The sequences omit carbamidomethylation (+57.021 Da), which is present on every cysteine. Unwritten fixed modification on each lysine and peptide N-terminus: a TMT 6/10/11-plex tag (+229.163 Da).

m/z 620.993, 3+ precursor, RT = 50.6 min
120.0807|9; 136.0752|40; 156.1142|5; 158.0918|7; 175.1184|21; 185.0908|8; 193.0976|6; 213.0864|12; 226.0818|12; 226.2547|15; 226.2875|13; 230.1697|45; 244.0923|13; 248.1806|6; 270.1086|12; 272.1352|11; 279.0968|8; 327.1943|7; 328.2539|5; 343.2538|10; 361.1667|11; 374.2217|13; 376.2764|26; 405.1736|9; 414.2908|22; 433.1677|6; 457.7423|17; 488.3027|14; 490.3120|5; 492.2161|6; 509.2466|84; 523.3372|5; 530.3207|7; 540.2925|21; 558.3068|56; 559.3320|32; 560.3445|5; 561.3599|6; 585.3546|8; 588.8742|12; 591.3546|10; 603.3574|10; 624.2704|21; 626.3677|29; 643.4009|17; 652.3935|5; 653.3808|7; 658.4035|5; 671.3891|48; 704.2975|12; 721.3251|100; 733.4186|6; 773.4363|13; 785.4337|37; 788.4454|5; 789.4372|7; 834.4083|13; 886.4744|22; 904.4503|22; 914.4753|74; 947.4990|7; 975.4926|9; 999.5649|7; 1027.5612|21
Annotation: 175.1184 = y1, 509.2466 = y4, 624.2704 = y5, 721.3251 = y6, 361.1667 = y6²⁺, 834.4083 = y7, 947.4990 = y8, 374.2217 = b2, 558.3068 = b4, 671.3891 = b5, 785.4337 = b6, 914.4753 = b7, 1027.5612 = b8, 158.0918 = y1-NH3, 272.1352 = y2-NH3, 492.2161 = y4-NH3, 704.2975 = y6-NH3, 540.2925 = b4-H2O, 653.3808 = b5-H2O, 999.5649 = a8, 185.0908 = int PS, 213.0864 = int PD, 226.0818 = int NE-H2O, 244.0923 = int NE, 270.1086 = int PDG, 433.1677 = int PDGY, 136.0752 = imm Y, 230.1697 = intact tag
Top candidate: SGPSLNELIPDGYNR - 0.99
Backbone bonds with an ion: 10 of 14
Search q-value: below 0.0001

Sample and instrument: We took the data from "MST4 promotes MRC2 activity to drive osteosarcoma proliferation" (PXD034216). The material is from Homo sapiens. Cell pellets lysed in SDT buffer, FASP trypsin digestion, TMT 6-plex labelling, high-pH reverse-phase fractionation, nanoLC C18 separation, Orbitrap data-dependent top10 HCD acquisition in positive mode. Recorded for this sample: strain: SaOS-2; material: osteosarcoma cells; tmt mix: MST4 overexpression and empty vector control, three replicates each. Proteins were subjected to digestion with trypsin. Note that the data were acquired on Orbitrap Fusion with HCD fragmentation.